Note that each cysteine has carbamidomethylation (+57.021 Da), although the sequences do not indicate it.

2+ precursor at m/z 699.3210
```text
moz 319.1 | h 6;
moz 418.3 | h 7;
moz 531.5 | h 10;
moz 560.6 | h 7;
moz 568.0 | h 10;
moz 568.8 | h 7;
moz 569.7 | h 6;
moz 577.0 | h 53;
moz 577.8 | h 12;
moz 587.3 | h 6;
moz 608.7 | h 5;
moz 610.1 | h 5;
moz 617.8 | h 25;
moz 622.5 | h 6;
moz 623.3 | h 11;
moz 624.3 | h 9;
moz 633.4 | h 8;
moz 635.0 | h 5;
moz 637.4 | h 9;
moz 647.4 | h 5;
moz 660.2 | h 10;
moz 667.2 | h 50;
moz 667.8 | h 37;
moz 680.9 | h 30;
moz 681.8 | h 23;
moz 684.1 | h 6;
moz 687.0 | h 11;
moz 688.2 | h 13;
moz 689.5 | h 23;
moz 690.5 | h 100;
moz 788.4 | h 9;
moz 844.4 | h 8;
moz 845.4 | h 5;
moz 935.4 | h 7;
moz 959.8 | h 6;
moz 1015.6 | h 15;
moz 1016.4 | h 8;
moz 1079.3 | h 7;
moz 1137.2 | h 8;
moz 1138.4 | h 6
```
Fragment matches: 319.1 y3 +GSR, 418.3 y4 +V, 531.5 y5 +L, 660.2 y6 +E, 788.4 y7 +Q, 935.4 y8 +M[+15.9949], 617.8 y11^2+ +PDS, 610.1 b5, 1079.3 b9, 690.5 precursor-H2O^2+
Hits:
#1 YPDSM[+15.9949]QELVGSR (prob. 99%)
Chemical formula: C58H92N16O22S; Theoretical neutral mass: 1396.6293 Da; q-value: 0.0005; Measured neutral mass: 1396.627 Da

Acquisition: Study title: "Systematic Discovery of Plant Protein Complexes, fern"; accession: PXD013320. The sample material stems from Ceratopteris richardii. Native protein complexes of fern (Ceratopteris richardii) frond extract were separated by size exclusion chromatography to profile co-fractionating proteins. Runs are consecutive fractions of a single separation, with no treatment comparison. Sample details: run type: fraction series; material: frond extract; extract: native extract, size exclusion chromatography. Proteins were cut into peptides with trypsin. Analysis was carried out on Orbitrap Fusion. The fragment scans are low resolution (about ±0.5 m/z).